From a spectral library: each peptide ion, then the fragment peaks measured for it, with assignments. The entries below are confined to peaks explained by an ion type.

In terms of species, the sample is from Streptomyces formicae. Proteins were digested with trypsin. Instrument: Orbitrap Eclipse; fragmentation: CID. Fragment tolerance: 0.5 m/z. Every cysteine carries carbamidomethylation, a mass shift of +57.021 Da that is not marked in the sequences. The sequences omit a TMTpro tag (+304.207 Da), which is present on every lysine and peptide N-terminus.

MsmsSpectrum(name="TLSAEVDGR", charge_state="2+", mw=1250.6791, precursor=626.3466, peak_list={232.1: (38, "y2"), 330.1: (2, "y3-NH3"), 406.2: (3, "b1"), 446.2: (10, "y4"), 519.3: (3, "b2"), 606.3: (3, "b3"), 617.5: (24, "parent-H2O²⁺"), 677.4: (3, "b4"), 806.5: (21, "b5"), 846.4: (5, "y8"), 1002.6: (3, "b7-H2O"), 1020.6: (100, "b7"), 1021.5: (7, "b7 iso1"), 1077.5: (3, "b8")})
ID confidence: firm, 99%

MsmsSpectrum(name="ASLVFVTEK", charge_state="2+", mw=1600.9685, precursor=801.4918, peak_list={376.2: (34, "b1"), 451.3: (37, "y1"), 463.2: (12, "b2"), 558.3: (11, "b3-H2O"), 576.3: (41, "b3"), 577.3: (6, "b3 iso1"), 580.4: (27, "y2"), 675.4: (93, "b4"), 681.4: (78, "y3"), 682.4: (10, "y3 iso1"), 780.5: (46, "y4"), 792.4: (42, "parent-H2O²⁺"), 822.5: (54, "b5"), 921.5: (65, "b6"), 922.5: (9, "b6 iso1"), 927.6: (100, "y5"), 928.6: (10, "y5 iso1"), 1004.7: (6, "b7-H2O"), 1022.6: (28, "b7"), 1026.6: (50, "y6"), 1027.5: (10, "y6 iso1"), 1133.7: (14, "b8-H2O"), 1139.8: (18, "y7"), 1151.6: (41, "b8"), 1152.6: (5, "b8 iso1"), 1226.7: (63, "y8"), 1227.8: (10, "y8 iso1")})
ID confidence: firm, 99%